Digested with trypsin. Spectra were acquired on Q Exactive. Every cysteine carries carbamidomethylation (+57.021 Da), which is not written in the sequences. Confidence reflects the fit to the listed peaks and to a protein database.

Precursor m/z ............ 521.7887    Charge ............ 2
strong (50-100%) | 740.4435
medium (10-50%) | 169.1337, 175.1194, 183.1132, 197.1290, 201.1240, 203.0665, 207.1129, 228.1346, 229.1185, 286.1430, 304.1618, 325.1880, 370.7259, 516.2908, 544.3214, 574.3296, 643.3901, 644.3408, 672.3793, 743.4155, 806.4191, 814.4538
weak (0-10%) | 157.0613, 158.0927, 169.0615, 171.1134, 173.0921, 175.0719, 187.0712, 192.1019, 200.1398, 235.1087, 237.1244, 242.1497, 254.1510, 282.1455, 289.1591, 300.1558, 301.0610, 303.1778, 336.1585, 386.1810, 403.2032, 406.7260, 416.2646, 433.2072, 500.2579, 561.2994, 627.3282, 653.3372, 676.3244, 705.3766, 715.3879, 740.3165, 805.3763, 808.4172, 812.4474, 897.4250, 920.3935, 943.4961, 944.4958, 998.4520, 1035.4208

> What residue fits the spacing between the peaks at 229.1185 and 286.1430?
Subtraction gives 57.0245, which matches the residue mass of glycine (G) (57.0215).

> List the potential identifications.
VEGLQINNR
Reliability: very high

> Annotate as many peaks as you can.
ion	m/z
y7	814.45
y1	175.12
a2	201.12
y5	644.34
b2	229.12
b3	286.14
y4	516.29
y1-NH3	158.09
internal EGL	300.16
y8	943.50
internal EGL-H2O	282.15
y3	403.20
y5-NH3	627.33
y2	289.16
y3-NH3	386.18
Further peaks fit a co-eluting peptide: YATMSAIQR/2 at m/z 520.76, with b2 235.11, y2 303.18, b3 336.16, y3 416.26, y5 574.33, y6 705.38, y7 806.42